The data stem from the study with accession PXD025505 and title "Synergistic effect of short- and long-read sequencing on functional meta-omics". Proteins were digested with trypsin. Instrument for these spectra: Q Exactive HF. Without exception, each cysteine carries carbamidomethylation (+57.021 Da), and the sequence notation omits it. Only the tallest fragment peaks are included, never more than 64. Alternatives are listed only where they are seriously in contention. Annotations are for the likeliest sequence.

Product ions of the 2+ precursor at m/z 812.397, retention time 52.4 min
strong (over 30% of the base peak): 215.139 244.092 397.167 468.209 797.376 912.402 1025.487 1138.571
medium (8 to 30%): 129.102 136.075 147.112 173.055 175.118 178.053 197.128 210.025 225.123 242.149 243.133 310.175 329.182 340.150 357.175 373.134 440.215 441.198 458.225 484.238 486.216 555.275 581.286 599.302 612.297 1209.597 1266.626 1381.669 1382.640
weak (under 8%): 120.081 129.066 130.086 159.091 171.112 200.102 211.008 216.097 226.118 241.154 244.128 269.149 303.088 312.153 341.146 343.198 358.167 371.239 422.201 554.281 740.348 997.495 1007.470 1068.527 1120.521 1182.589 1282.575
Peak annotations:
147.112 → y1 +K
310.175 → y2 +Y
484.238 → y4 +SS
555.275 → y5 +A
612.297 → y6 +G
740.348 → y7 +Q
797.376 → y8 +G
912.402 → y9 +D
1025.487 → y10 +I
1138.571 → y11 +I
1209.597 → y12 +A
1266.626 → y13 +G
243.133 → b2 +EL
486.216 → b5 +DGA
599.302 → b6 +I
129.102 → y1-H2O
130.086 → y1-NH3
1007.470 → y10-H2O
225.123 → b2-H2O
340.150 → b3-H2O
397.167 → b4-H2O
468.209 → b5-H2O
581.286 → b6-H2O
215.139 → a2
458.225 → a5
129.066 → internal-GA
173.055 → internal-DG
216.097 → internal-GAS
242.149 → internal-GAI
244.092 → internal-DGA
357.175 → internal-LDGA
136.075 → Y immonium
Hits:
1. ELDGAIIDGQGASSYK, probability 0.99
Formula: C69H110N18O27
Theoretical neutral mass: 1622.7788 Da
Explained intensity: 76%
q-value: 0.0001